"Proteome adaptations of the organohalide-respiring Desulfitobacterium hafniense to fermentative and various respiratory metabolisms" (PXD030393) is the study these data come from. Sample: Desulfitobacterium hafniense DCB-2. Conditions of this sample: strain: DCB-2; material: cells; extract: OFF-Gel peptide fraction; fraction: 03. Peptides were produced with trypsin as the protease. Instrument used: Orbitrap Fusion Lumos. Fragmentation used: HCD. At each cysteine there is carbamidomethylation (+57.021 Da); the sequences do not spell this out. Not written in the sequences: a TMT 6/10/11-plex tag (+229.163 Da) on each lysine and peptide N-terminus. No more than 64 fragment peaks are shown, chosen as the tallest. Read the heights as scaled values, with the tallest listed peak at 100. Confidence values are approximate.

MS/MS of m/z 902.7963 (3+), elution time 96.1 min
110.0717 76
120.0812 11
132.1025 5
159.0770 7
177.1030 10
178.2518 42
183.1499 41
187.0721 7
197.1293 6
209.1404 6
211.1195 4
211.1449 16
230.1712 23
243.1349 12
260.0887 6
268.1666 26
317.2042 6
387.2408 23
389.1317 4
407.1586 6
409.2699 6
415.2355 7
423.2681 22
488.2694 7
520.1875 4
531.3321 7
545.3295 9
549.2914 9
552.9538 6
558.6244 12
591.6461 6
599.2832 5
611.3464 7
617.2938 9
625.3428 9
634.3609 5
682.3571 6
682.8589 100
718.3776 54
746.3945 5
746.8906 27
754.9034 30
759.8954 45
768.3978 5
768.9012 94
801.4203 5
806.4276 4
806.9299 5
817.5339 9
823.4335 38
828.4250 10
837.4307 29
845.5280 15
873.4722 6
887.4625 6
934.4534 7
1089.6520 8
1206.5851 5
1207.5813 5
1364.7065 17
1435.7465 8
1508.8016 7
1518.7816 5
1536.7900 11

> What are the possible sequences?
{"SGNKPFCDATHVPIGFSDGEL": "99%"}

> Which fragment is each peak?
110.0717	imm. H
120.0812	imm. F
132.1025	y1
159.0770	int DA-CO
183.1499	int PI-CO
187.0721	int DA
197.1293	int VP
211.1449	int PI
230.1712	cleaved tag
243.1349	y2-H2O
260.0887	int SDG
268.1666	int PIG
317.2042	b1
389.1317	int SDGE
407.1586	int GFSD
415.2355	int PIGF
423.2681	b4(2+)
488.2694	b3
520.1875	int PFCD
545.3295	b6(2+)
617.2938	int PIGFSD
625.3428	b7(2+)
682.8589	b8(2+)
718.3776	b9(2+)
759.8954	b10-H2O(2+)
768.9012	b10(2+)
817.5339	a4
828.4250	b11-H2O(2+)
837.4307	b11(2+)
845.5280	b4
934.4534	y9
1089.6520	b6
1364.7065	b8
1435.7465	b9
1508.8016	a10
1518.7816	b10-H2O
1536.7900	b10

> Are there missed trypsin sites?
Count: 0.

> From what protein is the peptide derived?
Zinc finger CDGSH-type domain protein (Dhaf_0591, B8FV11), residues 209 to 229.

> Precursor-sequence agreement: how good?
Referenced to the computed m/z of 902.7914, the error is +5.4 ppm.

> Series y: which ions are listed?
y1 and y9.